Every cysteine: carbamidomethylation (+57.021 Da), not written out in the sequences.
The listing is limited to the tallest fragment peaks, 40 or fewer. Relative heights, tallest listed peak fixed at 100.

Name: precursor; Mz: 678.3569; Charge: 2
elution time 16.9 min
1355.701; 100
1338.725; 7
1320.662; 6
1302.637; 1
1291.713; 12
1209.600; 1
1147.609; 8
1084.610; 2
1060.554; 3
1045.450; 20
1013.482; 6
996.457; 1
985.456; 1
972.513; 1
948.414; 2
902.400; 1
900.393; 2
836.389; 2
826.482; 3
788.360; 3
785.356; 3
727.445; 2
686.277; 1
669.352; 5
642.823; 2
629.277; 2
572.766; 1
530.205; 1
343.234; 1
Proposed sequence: AHSSM(ox)VGVDLPVK, 99%
Modifications: oxidation on M5
Elemental formula: C58H98N16O19S
Calculated monoisotopic mass: 1354.6915 Da
Precursor error: +5.7 ppm
Intensity explained: 68%
Bonds covered: 9 of 12
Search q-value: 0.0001
Protein: Phosphoglycerate kinase (AM587_10005329, W2GFK5)
Position in protein: 169-181
Precursor neutral mass: 1354.699 Da
Residues the ladder does not order: S4-M5, G7-V8, P11-V12
Fragment assignments:
m/z 343.23: y3
m/z 530.21: b5
m/z 629.28: b6
m/z 642.82: y12++
m/z 669.35: parent-H2O++
m/z 727.45: y7
m/z 785.36: b8
m/z 836.39: b9-CH4SO
m/z 900.39: b9
m/z 1013.48: b10
m/z 1060.55: y10
m/z 1147.61: y11
m/z 1209.60: b12
m/z 1355.70: parent

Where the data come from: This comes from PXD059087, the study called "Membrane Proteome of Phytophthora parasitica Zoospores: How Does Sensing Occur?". The sample comes from Phytophthora nicotianae. Sample details: material: zoospore flagella membrane fraction; time: zoospore stage; medium: V8 liquid medium, then 2% water agar for 7 days, zoospores released in water; extract: membrane-enriched (Mem-PER), SDS-PAGE gel band in-gel tryptic digest. Enzymatic digestion was performed using trypsin. The mass spectrometer used for acquisition was timsTOF Pro.